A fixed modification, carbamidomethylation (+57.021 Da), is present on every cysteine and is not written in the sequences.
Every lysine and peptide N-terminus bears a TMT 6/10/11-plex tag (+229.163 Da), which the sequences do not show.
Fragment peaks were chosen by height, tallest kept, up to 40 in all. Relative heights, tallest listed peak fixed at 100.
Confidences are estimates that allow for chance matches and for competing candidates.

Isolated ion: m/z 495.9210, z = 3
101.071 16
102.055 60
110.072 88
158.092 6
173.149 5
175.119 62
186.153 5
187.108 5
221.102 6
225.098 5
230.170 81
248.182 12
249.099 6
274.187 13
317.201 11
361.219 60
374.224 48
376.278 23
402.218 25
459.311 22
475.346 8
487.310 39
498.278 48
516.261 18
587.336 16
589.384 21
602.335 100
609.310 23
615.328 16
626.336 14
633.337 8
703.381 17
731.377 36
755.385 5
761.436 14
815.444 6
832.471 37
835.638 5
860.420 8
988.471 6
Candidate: SGLDEEQHSVR 99%
Modifications: only the fixed ones | Share of listed intensity explained: 77% | Cleavages seen: 10 of 10 | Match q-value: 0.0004 | Measured neutral mass: 1484.741 Da | Termini: one end was not made by the enzyme | Stretches of unproven order: none
Peak identities: 101.071: imm Q | 102.055: imm E | 110.072: imm H | 158.092: y1-17 | 175.119: y1 | 187.108: internal-SV | 225.098: internal-HS | 230.170: cleaved tag | 274.187: y2 | 317.201: b1 | 361.219: y3 | 374.224: b2 | 459.311: a3 | 487.310: b3 | 498.278: y4 | 602.335: b4 | 609.310: y5-17 | 626.336: y5 | 703.381: a5 | 731.377: b5 | 755.385: y6 | 860.420: b6 | 988.471: b7

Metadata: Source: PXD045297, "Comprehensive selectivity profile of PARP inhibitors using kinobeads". Species of origin: Homo sapiens. Lysate mix (HEK293, K-562, placenta, HepG2) incubated with kinobeads and inhibitor dose series (30 uM start, 5-fold dilution); TMT labelled, no offline fractionation, Orbitrap LC-MS/MS. The sample: material: lysate mix of HEK293, K-562, HepG2 cells and placenta; method: kinobeads pull-down, TMT labelled. Proteolytic enzyme: trypsin.